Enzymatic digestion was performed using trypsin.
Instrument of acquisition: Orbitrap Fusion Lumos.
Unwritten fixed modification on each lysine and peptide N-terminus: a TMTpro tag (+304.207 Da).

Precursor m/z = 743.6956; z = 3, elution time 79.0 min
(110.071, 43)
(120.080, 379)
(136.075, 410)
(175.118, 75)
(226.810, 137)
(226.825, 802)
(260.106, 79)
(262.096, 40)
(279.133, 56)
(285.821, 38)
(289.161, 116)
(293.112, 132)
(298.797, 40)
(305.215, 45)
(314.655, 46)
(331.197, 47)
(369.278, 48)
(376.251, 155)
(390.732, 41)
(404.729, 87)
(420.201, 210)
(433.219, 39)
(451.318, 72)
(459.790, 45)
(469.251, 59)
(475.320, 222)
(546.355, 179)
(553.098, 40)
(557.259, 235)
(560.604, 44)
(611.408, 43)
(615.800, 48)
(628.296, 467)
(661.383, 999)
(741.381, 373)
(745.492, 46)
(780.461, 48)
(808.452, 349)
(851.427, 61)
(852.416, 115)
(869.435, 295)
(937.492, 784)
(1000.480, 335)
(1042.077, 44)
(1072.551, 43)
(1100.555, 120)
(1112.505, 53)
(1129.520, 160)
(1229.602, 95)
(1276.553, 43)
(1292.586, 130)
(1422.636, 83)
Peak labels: {"y1": 175.12, "y2": 289.16, "y3": 420.20, "y4": 557.26, "y4++": 279.13, "y5": 628.30, "y5++": 314.66, "y6": 741.38, "y7": 869.44, "y8": 1000.48, "y9": 1129.52, "y10": 1292.59, "b1": 376.25, "b2": 475.32, "b3": 546.36, "b4": 661.38, "b5": 808.45, "b6": 937.49, "b7": 1100.56, "b8": 1229.60, "y7-NH3": 852.42, "y9-NH3": 1112.51, "a5": 780.46, "int. MQ": 260.11, "int. EY": 293.11, "immonium H": 110.07, "immonium F": 120.08, "immonium Y": 136.08, "tag ion": 305.22}
Proposed peptides:
* AVADFEYEMQLAHMNR | high
Modified residues: only the fixed ones | Chemical formula: C91[13C]7H150N24[15N]2O29S2 | Mass error: -1.3 ppm | Share of listed intensity explained: 77% | Bond coverage: 15 of 15 | Precursor neutral mass: 2228.065 Da